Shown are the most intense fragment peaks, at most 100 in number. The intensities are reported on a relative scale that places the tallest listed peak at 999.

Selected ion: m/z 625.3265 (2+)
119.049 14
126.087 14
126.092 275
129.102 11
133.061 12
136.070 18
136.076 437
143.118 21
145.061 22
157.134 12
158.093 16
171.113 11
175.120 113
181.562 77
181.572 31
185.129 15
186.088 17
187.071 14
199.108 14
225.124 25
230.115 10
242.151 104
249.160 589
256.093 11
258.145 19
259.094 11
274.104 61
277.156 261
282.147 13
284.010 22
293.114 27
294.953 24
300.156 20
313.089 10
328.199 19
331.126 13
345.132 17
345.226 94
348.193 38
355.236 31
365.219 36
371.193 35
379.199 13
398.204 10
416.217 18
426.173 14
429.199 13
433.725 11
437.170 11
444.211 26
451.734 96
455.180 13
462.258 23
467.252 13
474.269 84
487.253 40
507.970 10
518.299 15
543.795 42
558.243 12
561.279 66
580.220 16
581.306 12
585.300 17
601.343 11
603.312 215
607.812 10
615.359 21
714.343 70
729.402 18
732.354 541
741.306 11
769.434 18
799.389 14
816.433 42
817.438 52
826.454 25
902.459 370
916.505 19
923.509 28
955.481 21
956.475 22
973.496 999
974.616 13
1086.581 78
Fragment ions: y1 +R at 175.12, y2 +K(+42.01) at 345.23, y3 +E at 474.27, y4 +E at 603.31, y5 +E at 732.35, y6 +K(+42.01) at 902.46, y6(2+) at 451.73, y7 +A at 973.50, y7(2+) at 487.25, y8 +L at 1086.58, y8(2+) at 543.80, b2 +YL at 277.16, b3 +A at 348.19, b4 +K(+42.01) at 518.30, y1-NH3 at 158.09, y2-NH3 at 328.20, y4-H2O at 585.30, y5-H2O at 714.34, y7-H2O at 955.48, y7-NH3 at 956.48, b7-H2O(2+) at 444.21, a2 at 249.16, LA-CO internal at 157.13, LA internal at 185.13, AK(+42.01) internal at 242.15, EE internal at 259.09, K(+42.01)E-H2O internal at 282.15, K(+42.01)E internal at 300.16, LAK(+42.01) internal at 355.24, AK(+42.01)E internal at 371.19, K(+42.01)EE internal at 429.20, K(+42.01)EEE internal at 558.24, Imm-K(ac)-NH3 at 126.09, Imm-Y at 136.08, Imm-K(ac) at 143.12
Likeliest peptide: YLAK(+42.01)EEEK(+42.01)R 0.90
Modifications: acetylation on K4 and acetylation on K8 | Calculated monoisotopic mass: 1248.6350 Da | Mass error: +2.7 ppm | Matched intensity: 82% | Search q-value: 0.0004 | Observed mass: 1248.638 Da

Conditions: Species: Saccharomyces cerevisiae. Sample conditions: material: cells; medium: medium lacking leucine and uracil. The digest was prepared with trypsin. The peptide ions were fragmented by HCD; the mass spectrometer was Orbitrap Eclipse.